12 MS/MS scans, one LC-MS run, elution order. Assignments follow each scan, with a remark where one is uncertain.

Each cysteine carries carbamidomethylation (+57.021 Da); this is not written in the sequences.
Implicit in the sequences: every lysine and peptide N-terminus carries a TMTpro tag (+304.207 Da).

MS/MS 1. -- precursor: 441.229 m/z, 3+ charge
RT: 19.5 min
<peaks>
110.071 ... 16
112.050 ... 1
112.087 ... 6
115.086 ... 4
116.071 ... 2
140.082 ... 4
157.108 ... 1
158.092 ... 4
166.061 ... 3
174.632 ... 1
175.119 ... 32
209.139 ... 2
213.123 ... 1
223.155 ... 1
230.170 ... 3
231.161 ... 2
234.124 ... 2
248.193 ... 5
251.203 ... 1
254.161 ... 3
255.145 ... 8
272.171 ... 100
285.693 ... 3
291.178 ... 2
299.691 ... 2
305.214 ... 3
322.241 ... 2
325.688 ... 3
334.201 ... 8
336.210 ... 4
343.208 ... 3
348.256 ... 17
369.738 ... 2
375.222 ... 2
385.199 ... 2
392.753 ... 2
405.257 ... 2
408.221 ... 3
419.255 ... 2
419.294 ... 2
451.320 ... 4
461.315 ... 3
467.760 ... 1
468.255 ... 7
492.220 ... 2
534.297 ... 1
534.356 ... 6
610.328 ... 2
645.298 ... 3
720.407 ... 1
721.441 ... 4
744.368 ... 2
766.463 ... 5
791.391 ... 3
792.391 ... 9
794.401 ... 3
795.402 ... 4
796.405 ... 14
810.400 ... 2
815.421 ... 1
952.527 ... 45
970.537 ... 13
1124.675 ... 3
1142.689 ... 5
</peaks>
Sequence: RHS[Phospho]VADPR, probability 95%
Explained peaks: 110.071: imm. H | 112.087: imm. R-NH3 | 157.108: y1-H2O+ | 158.092: y1-NH3+ | 175.119: y1+ | 231.161: b1++ | 254.161: y2-H2O+ | 255.145: y2-NH3+ | 272.171: y2+ | 291.178: b2-NH3++ | 299.691: b2++ | 305.214: cleaved tag | 334.201: b3-H3PO4++ | 419.255: b5-H3PO4++ | 461.315: b1+ | 766.463: b4-H3PO4+ | 952.527: b6-H3PO4+

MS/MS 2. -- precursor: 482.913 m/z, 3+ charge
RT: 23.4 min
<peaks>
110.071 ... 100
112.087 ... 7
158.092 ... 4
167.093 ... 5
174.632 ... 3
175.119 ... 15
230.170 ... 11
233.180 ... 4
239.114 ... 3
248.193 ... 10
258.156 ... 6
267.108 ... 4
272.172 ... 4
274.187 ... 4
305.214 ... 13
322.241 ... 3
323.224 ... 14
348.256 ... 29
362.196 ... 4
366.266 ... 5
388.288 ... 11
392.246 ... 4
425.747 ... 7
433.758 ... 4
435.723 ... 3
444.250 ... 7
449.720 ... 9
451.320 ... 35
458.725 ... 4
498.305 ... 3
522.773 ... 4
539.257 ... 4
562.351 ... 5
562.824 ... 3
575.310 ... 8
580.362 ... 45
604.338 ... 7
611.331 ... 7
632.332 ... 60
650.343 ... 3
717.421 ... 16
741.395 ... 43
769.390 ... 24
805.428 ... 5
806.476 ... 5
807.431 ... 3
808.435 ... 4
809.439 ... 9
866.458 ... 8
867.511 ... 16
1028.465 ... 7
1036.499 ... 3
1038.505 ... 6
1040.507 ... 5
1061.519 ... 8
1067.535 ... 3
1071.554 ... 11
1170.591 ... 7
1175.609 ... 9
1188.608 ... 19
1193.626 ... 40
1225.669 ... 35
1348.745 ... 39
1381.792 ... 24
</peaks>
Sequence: SGS[Phospho]GGHEK, probability 75%; else S[Phospho]GSGGHEK, probability 5%
The fragments leave the site open.
Explained peaks, assuming the first: 110.071: imm. H | 305.214: cleaved tag | 392.246: b1+ | 449.720: b7-H3PO4++ | 451.320: y1+ | 562.351: y2-H2O+ | 575.310: b4-H3PO4+ | 580.362: y2+ | 632.332: b5-H3PO4+ | 717.421: y3+ | 769.390: b6-H3PO4+

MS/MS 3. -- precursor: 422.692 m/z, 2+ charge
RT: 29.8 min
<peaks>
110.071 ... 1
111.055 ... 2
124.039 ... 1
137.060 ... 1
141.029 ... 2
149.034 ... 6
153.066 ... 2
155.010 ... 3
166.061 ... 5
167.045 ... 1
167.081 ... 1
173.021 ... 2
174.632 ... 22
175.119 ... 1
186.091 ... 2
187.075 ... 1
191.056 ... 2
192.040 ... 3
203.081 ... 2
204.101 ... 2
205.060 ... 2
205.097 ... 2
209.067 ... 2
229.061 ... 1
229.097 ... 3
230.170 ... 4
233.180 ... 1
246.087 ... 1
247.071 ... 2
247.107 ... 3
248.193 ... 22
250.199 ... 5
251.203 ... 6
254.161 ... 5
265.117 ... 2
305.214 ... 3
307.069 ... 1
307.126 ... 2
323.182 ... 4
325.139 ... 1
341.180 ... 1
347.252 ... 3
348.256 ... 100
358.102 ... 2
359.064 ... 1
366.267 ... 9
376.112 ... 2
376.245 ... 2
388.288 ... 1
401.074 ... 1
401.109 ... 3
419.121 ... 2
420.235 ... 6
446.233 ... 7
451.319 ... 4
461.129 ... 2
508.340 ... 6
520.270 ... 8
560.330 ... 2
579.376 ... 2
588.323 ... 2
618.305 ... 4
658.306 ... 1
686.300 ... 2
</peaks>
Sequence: unknown

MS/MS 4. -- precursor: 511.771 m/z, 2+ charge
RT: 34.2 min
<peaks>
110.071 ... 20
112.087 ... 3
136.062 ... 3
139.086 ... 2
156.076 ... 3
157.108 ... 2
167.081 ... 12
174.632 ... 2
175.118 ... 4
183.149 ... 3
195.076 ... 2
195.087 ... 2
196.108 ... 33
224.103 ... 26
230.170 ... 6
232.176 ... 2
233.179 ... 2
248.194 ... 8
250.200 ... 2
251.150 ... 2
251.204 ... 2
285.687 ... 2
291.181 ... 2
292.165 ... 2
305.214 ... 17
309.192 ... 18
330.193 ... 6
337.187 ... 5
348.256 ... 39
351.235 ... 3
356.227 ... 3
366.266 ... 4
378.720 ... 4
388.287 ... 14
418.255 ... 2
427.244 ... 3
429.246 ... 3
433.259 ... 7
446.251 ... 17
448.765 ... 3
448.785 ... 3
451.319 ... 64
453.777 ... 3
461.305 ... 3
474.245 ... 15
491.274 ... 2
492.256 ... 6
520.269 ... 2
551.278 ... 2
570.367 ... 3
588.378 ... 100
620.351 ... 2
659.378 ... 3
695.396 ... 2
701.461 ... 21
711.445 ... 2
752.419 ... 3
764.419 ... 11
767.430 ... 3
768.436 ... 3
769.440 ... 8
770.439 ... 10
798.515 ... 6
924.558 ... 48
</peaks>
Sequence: unidentified

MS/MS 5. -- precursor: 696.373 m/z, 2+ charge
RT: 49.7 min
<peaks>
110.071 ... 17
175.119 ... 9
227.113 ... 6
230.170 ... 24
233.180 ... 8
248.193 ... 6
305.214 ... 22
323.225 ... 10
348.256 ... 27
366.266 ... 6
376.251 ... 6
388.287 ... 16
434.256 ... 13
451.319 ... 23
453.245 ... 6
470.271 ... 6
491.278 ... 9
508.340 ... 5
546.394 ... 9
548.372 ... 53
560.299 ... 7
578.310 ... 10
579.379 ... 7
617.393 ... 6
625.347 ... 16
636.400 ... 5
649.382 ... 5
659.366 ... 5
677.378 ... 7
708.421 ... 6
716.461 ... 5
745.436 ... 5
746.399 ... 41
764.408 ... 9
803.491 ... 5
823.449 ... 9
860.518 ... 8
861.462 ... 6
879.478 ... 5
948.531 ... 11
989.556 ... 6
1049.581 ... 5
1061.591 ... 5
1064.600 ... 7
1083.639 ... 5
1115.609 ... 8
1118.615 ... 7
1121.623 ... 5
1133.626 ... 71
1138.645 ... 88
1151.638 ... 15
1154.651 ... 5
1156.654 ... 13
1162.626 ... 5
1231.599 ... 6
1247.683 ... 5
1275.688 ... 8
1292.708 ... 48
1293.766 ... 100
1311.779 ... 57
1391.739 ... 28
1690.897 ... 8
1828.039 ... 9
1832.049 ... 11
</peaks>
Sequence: EGSVS[Phospho]PK, probability 95%
Explained peaks: 305.214: cleaved tag | 434.256: b1+ | 451.319: y1+ | 491.278: b2+ | 548.372: y2+ | 560.299: b3-H2O+ | 578.310: b3+ | 617.393: y3-H3PO4+ | 649.382: a4+ | 659.366: b4-H2O+ | 677.378: b4+ | 716.461: y4-H3PO4+ | 746.399: b5-H3PO4+ | 803.491: y5-H3PO4+ | 860.518: y6-H3PO4+ | 1391.739: p+

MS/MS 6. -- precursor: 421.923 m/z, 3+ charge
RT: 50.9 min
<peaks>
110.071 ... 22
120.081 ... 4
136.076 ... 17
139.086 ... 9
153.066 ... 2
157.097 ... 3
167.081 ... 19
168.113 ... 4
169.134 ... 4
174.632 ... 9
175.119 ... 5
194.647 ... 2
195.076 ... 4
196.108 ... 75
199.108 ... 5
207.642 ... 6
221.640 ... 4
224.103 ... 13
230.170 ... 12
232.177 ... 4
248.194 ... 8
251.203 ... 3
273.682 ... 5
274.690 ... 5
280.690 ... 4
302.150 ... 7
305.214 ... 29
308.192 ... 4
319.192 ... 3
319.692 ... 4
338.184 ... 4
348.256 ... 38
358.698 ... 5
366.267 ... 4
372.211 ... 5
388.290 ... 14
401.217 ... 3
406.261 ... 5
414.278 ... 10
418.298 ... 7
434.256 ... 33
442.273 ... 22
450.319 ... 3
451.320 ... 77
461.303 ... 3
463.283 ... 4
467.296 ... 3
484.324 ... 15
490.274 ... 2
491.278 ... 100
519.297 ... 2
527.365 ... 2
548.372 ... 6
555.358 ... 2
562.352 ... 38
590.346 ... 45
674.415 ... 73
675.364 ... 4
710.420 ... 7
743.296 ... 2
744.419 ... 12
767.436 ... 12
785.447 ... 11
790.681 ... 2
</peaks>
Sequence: unassigned

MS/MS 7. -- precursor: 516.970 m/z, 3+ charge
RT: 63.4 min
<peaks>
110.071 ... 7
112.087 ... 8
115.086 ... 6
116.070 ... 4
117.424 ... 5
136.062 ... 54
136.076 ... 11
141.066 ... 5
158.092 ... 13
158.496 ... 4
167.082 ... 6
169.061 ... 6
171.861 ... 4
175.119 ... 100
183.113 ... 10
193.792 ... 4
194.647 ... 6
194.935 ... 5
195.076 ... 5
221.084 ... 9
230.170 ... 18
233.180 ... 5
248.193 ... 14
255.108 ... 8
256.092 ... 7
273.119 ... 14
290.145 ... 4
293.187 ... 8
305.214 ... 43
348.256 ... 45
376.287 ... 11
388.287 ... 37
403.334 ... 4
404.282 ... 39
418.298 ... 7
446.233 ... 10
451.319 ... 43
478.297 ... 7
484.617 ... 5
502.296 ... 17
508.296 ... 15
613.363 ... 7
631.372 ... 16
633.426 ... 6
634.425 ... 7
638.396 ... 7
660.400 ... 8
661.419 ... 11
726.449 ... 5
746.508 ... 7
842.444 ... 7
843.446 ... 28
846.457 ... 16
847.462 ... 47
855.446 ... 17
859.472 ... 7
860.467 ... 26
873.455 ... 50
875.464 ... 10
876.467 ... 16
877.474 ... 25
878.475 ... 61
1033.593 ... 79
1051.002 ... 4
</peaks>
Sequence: not identified

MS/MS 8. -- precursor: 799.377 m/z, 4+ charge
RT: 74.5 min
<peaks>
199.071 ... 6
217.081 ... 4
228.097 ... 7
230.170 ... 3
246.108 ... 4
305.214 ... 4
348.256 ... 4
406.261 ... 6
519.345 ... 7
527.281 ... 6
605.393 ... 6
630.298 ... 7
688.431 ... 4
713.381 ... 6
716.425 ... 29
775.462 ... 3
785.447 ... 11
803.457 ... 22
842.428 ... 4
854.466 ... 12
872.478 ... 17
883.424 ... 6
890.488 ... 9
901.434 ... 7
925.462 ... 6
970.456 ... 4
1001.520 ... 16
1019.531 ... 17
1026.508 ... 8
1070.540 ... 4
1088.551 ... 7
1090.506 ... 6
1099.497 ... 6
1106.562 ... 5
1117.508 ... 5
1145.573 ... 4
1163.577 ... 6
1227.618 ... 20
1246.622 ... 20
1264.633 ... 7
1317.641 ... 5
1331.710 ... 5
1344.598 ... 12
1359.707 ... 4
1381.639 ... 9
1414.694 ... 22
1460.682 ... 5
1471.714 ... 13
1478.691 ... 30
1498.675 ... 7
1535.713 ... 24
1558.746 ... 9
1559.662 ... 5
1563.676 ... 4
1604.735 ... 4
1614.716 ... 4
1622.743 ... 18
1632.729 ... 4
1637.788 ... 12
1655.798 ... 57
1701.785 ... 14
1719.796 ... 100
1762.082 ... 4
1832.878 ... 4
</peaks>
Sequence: no confident match

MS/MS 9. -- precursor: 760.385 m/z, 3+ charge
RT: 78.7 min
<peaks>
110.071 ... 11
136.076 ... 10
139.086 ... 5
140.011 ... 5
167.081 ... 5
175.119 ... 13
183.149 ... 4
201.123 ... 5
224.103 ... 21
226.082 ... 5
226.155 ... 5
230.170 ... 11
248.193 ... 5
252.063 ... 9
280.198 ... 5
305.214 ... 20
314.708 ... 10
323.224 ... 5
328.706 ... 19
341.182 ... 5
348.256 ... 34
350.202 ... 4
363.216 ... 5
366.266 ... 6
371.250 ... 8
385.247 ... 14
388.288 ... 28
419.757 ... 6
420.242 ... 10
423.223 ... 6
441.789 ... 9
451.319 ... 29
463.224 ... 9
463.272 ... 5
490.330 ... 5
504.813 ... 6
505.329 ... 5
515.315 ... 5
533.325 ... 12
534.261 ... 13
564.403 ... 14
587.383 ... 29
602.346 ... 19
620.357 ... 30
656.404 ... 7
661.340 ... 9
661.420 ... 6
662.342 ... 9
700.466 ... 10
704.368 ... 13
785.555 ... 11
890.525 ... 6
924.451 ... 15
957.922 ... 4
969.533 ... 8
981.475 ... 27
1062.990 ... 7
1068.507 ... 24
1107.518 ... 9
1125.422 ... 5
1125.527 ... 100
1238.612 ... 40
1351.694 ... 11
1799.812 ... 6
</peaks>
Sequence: unknown

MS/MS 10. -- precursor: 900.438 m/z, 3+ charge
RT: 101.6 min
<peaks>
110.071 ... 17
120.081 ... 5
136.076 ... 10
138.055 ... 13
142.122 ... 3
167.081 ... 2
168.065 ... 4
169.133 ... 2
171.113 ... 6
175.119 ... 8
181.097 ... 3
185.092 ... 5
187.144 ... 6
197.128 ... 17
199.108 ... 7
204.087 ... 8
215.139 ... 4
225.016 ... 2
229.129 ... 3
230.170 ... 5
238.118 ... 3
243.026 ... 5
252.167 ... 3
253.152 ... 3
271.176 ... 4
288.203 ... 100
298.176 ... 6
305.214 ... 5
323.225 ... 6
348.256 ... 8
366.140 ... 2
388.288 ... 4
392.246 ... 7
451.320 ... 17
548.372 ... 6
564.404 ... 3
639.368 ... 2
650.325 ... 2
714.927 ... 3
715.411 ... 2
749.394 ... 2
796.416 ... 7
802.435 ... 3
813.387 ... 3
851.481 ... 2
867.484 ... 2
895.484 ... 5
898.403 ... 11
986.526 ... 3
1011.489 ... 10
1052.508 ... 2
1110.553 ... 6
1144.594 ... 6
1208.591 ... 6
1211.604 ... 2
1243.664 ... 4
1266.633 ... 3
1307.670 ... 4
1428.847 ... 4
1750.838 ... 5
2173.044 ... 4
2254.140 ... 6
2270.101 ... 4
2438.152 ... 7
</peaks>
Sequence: no peptide assigned

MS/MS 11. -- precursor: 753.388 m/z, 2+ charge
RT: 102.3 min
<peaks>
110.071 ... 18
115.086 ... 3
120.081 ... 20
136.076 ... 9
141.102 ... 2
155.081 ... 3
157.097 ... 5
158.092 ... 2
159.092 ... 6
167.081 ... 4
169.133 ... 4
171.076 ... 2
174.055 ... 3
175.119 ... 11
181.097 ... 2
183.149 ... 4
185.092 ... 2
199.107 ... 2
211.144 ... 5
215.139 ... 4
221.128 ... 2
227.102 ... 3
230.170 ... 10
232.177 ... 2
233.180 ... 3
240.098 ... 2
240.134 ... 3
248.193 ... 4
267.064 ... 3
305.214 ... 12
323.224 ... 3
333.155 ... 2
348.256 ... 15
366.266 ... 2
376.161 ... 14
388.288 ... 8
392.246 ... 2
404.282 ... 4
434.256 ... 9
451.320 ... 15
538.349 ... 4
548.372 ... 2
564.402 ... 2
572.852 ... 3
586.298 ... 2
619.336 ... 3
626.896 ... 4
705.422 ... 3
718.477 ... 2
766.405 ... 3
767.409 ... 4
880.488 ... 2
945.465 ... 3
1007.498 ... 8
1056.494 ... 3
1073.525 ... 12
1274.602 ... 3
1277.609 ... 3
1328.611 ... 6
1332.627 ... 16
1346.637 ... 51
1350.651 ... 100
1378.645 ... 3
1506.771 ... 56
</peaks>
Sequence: unknown

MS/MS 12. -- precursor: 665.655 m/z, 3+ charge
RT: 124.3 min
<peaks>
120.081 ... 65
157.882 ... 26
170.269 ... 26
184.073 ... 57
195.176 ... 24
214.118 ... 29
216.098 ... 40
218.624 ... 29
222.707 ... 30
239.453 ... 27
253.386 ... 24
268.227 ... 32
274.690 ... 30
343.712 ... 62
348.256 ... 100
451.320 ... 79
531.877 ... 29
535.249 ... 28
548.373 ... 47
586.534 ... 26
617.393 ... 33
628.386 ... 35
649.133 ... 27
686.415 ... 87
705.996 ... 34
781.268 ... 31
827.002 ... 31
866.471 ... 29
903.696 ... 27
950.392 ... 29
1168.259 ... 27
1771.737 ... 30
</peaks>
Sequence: unassigned

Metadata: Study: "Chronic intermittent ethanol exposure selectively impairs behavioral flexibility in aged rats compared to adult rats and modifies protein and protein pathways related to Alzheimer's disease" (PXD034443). The sample is from Rattus norvegicus. Young adult (8 weeks) and aged (70 weeks) rats received ethanol or water by gavage every other day ten times, then were tested for spatial memory and behavioral flexibility. Hippocampal proteomes and phosphoproteomes were compared between ethanol- and water-treated rats within each age group using TMTpro multiplexing, with one plex per age group fractionated into many runs. Conditions of this sample: material: hippocampus; time: aged (70 weeks old at start); extract: phosphopeptide enrichment; tmt mix: ethanol gavage and water gavage rats; fraction: 5. Digestion of the proteins employed trypsin. Recorded on Q Exactive HF.